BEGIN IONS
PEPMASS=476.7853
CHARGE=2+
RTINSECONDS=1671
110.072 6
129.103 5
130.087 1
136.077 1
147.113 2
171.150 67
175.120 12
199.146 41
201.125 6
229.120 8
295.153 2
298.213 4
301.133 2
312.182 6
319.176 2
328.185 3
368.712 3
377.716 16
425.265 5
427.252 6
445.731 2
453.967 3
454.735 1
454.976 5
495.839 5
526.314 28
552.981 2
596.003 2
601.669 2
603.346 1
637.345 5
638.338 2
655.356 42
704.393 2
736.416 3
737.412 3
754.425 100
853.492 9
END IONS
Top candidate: VVVETLHR (99%)
Modifications: none; Molecular formula: C42H73N13O12; Calculated monoisotopic mass: 951.5502 Da; Precursor mass error: +6.2 ppm; Share of listed intensity explained: 88%; Source protein: Pleckstrin homology domain-containing family G member 6 (PLEKHG6, Q3KR16); Protein's organism: Homo sapiens; Precursor neutral mass: 951.556 Da; Residues whose order the peaks leave open: none
Interpreted peaks:
175.120 y1
312.182 y2
425.265 y3
526.314 y4
655.356 y5
328.185 y5²⁺
754.425 y6
377.716 y6²⁺
853.492 y7
199.146 b2
298.213 b3
295.153 y2-NH3
637.345 y5-H2O
319.176 y5-H2O²⁺
736.416 y6-H2O
368.712 y6-H2O²⁺
171.150 a2
201.125 int VE-CO
229.120 int VE
110.072 imm. H

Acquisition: Origin (species): Homo sapiens. Ions fragmented via HCD.